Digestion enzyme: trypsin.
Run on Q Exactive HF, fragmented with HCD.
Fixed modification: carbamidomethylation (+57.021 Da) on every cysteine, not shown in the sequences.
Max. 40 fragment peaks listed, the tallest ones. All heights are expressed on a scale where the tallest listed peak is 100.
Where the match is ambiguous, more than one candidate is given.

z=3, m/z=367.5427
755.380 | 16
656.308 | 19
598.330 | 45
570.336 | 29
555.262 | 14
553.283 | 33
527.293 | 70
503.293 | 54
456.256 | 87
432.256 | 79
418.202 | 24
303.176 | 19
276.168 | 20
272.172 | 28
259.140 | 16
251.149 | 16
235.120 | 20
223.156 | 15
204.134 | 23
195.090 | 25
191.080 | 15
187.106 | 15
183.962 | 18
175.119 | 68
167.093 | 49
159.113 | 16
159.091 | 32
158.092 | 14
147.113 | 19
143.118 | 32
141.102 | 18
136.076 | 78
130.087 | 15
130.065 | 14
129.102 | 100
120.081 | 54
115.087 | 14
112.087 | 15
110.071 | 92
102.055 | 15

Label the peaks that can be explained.
b4+ 456.256 | y4+ 432.256 | b5+ 527.293 | y1+ 175.119 | y5+ 503.293 | b6+ 598.330 | a6+ 570.336 | y2+ 276.168 | y2-NH3+ 259.140 | imm. R-NH3 112.087 | y1-NH3+ 158.092

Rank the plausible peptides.
RALDAAAGVTR
Confidence in the match: 99%